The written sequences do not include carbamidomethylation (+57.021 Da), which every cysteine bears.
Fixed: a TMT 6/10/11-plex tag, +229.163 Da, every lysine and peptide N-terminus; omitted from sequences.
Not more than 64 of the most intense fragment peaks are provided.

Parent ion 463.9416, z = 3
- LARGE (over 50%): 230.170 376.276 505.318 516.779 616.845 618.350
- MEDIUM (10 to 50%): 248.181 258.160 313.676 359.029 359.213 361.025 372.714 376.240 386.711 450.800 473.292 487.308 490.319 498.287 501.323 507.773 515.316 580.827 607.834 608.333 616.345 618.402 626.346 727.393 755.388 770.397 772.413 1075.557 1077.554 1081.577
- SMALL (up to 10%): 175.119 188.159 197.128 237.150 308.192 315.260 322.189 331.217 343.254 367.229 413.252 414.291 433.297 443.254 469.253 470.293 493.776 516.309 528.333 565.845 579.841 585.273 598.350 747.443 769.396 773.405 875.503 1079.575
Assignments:
whole tag: 230.170
b2++: 258.160
b3-NH3++: 313.676
b3++: 322.189
a1: 331.217
b1: 359.213
y1: 376.276
b4++: 386.711
b5++: 443.254
y2-H2O: 487.308
b2-NH3: 498.287
y2: 505.318
b6++: 507.773
b2: 515.316
y6++: 516.309
y3: 618.402
b3-NH3: 626.346
y4: 747.443
b4-NH3: 755.388
b4: 772.413
y5: 875.503
Peptide call: ERQEIEK
How sure: 60%
Could also be: ERQELEK (35%)
Leucine and isoleucine cannot be told apart here.

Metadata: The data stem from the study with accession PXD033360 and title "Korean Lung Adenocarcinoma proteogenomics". Sample source (organism): Homo sapiens. Cleavage enzyme: trypsin. The mass spectrometer used was Q Exactive, with HCD as the fragmentation method.